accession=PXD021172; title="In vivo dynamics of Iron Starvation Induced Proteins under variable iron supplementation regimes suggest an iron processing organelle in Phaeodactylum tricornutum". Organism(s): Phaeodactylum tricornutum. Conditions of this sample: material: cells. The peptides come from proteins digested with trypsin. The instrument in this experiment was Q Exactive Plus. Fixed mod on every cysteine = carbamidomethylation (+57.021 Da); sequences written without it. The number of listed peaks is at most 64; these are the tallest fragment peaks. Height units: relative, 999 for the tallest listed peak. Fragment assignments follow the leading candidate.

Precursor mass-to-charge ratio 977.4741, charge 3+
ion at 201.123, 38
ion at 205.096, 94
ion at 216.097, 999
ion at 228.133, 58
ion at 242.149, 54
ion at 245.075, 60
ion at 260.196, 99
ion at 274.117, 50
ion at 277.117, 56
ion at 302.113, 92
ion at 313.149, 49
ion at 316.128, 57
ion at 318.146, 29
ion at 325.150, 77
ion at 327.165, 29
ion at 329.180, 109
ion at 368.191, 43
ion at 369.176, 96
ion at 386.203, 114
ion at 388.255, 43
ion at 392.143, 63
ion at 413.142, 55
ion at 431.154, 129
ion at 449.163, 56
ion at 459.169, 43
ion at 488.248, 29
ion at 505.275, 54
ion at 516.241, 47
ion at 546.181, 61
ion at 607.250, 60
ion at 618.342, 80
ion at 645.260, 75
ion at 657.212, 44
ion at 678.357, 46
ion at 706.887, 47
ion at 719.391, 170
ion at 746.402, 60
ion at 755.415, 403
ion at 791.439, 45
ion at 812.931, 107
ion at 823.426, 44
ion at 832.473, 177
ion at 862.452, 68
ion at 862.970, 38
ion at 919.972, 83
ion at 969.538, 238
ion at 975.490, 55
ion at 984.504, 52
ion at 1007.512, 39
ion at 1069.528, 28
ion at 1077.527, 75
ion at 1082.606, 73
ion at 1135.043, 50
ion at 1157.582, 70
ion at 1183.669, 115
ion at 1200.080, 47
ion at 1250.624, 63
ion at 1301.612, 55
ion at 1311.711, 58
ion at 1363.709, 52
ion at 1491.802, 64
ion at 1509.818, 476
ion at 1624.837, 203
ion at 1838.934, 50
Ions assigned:
260.196  y_2
388.255  y_3
618.342  y_5
719.391  y_6
832.473  y_7
969.538  y_8
1082.606  y_9
1183.669  y_10
1311.711  y_11
706.887  y_12^2
1509.818  y_13
755.415  y_13^2
1624.837  y_14
812.931  y_14^2
862.452  y_15^2
1838.934  y_16
919.972  y_16^2
984.504  y_17^2
1077.527  y_18^2
1135.043  y_19^2
1301.612  y_22^2
216.097  b_2
329.180  b_3
386.203  b_4
1491.802  y_13-H2O
746.402  y_13-H2O^2
975.490  y_17-H2O^2
368.191  b_4-H2O
369.176  b_4-NH3
516.241  b_5-NH3
205.096  internal GF
228.133  internal NI
242.149  internal QL
245.075  internal ED
274.117  internal DW-CO
277.117  internal FE
302.113  internal DW
316.128  internal WE
327.165  internal PTQ
392.143  internal FED
413.142  internal EDW-H2O
431.154  internal EDW
449.163  internal GFED
459.169  internal EDVD
546.181  internal DWED
678.357  internal PTQTLH
Peptide candidates:
* TNIGFEDWEDVDPTQTLHLTTEQLK - 0.99
Modified residues: none; Monoisotopic mass: 2929.3981 Da; Precursor mass error: +0.8 ppm; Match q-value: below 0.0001; Organism: Phaeodactylum tricornutum; Order taken from the database: T1-N2, F5-E6, T21-E22, L24-K25